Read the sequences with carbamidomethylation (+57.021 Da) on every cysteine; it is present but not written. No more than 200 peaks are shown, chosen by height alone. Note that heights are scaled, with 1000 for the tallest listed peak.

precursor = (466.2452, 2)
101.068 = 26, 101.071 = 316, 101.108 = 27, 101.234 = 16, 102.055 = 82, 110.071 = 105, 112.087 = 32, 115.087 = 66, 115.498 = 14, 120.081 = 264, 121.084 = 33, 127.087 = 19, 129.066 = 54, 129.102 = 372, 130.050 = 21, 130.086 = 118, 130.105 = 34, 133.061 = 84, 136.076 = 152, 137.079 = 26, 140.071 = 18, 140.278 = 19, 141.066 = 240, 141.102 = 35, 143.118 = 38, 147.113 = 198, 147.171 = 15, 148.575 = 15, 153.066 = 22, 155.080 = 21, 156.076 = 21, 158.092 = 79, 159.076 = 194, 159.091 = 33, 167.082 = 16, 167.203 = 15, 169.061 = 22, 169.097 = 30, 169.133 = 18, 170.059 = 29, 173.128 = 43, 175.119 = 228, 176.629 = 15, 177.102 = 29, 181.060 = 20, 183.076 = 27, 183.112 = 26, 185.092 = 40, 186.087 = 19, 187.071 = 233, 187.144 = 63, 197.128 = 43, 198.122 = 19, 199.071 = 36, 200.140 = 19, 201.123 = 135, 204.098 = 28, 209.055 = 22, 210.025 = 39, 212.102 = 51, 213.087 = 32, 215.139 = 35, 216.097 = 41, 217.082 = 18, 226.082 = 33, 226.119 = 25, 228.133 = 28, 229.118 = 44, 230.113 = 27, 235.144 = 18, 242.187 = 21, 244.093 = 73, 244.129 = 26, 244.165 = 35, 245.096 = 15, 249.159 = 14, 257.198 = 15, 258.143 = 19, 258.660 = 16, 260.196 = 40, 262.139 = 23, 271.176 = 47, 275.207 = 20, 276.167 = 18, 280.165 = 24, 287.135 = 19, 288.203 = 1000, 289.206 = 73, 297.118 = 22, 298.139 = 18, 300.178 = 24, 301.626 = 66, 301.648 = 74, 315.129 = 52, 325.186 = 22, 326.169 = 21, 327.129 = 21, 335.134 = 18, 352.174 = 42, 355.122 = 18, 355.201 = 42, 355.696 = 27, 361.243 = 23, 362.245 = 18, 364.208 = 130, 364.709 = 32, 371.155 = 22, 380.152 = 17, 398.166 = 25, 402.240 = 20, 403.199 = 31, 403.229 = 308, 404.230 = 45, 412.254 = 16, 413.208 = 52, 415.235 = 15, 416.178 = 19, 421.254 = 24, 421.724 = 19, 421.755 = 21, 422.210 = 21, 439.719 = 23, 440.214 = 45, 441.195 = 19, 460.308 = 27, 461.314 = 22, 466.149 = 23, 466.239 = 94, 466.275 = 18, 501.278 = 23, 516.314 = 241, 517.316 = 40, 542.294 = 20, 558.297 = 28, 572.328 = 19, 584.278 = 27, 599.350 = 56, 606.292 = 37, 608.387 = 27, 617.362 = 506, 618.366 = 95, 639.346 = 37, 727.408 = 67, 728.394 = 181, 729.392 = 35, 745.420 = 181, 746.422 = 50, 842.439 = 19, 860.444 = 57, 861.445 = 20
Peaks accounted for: y2 (288.203), y5 (617.362), Q immonium (101.071), y3 (403.229), y4 (516.314), b2 (187.071), y1 (175.119), a2 (159.076), y6 (745.420), y6-17 (728.394), int. LD-28 (201.123), y6-18(2+) (364.208), y5+i (618.366), y1-17 (158.092), y2+i (289.206), int. DQ (244.093), y6-18 (727.408), int. TL-28 (187.144), y7 (860.444), y5-18 (599.350), b3 (315.129), int. QT-18 (212.102), y6+i (746.422), y2-17 (271.176), y3+i (404.230), int. LD (229.118), int. TL-18 (197.128), int. DQ-28 (216.097), y4+i (517.316), int. TL (215.139), y6-17+i (729.392), R-17 immonium (112.087), y6-18(2+)+i (364.709), int. QT (230.113), b4-18 (398.166), y5-18(2+) (300.178), b2-18 (169.061), b3-18 (297.118), y7-17(2+) (422.210), y7+i (861.445), a3 (287.135), y7-18 (842.439), b4 (416.178), y7-18(2+) (421.724), y4(2+) (258.660), int. DQ+i (245.096)
Likeliest peptide: ADQTLDLR (prob. 99%)
Modifications: none
Precursor error: -1.3 ppm
Cleavages seen: 7 of 7
Protein's organism: Xenopus laevis
Neutral mass: 930.476 Da
Order not fixed by the main ion series: none

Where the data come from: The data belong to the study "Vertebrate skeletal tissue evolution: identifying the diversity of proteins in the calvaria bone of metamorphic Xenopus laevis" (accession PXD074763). The sample analysed here came from Xenopus laevis. The sample: material: calvaria bone (frontoparietal); time: stage NF60 (metamorphic tadpole). Enzyme used for proteolysis: trypsin. MS/MS on Q Exactive HF-X, fragmentation by HCD.